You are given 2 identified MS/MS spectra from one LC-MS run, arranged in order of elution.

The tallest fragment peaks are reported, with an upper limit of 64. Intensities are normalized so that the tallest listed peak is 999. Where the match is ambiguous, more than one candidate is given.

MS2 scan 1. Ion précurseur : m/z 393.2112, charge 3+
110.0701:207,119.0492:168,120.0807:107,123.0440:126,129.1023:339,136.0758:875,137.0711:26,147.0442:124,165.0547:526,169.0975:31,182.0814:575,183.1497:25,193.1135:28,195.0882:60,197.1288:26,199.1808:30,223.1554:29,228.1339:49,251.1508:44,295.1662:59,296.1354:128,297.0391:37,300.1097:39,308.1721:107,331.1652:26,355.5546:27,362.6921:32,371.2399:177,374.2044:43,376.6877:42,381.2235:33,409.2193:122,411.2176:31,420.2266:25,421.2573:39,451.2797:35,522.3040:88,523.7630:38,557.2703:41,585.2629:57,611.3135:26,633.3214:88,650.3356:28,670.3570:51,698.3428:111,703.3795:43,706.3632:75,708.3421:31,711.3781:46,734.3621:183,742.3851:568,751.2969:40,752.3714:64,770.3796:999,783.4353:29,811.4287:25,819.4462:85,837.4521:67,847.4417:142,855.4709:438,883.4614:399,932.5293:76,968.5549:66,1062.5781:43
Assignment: GKSTTTGHLIY, 0.95
Modifications: none; Molecular formula: C52H84N14O17
Fragment assignments: 110.07: imm. H, 136.08: imm. Y, 169.10: b2-NH3, 182.08: y1, 195.09: GH internal, 223.16: HL-CO internal, 251.15: HL internal, 295.17: y2, 296.14: TGH internal, 308.17: GHL internal, 374.20: b4, 376.69: b8-H2O²⁺, 409.22: TGHL internal, 421.26: GHLI internal, 633.32: b7, 703.38: y6, 742.39: a8, 752.37: b8-H2O, 770.38: b8, 855.47: a9, 883.46: b9

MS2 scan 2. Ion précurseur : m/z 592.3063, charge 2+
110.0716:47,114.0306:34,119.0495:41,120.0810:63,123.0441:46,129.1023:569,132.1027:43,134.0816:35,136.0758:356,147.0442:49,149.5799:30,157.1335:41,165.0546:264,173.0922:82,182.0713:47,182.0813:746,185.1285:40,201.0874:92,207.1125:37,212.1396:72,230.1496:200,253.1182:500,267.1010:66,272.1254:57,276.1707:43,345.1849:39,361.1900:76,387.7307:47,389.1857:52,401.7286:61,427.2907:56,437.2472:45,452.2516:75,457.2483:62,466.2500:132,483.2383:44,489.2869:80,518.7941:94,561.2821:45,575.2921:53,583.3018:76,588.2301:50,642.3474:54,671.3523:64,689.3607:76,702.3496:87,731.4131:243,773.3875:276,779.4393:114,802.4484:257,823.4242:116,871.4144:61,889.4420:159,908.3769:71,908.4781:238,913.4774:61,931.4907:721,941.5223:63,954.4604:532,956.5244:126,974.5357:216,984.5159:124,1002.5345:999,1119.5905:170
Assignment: TKMKEIAEAY, 0.99
Modifications: none; Molecular formula: C52H86N12O17S
Fragment assignments: 136.08: imm. Y, 157.13: IA-CO internal, 173.09: AE-CO internal, 182.08: y1, 185.13: IA internal, 201.09: AE internal, 212.14: b2-H2O, 230.15: b2, 253.12: y2, 272.13: AEA internal, 361.19: b3, 389.19: MKE internal, 401.73: b7²⁺, 457.25: b8-H2O²⁺, 466.25: b8²⁺, 489.29: b4, 583.30: prec-H2O²⁺, 731.41: b6, 802.45: b7, 823.42: y7, 913.48: b8-H2O, 931.49: b8, 954.46: y8, 974.54: a9, 984.52: b9-H2O, 1002.53: b9

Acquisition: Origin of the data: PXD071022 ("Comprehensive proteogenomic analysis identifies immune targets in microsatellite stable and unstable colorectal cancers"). The sample material stems from Homo sapiens. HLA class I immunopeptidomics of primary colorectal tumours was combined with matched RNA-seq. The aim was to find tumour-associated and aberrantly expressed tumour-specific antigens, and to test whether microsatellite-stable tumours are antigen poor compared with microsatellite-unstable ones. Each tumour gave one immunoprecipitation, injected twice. The sample: material: primary tumor tissue (colon); clinical group: colorectal adenocarcinoma; extract: HLA class I peptides (W6/32 immunoprecipitation). Protease digestion: not performed. MS/MS acquired on Orbitrap Ascend.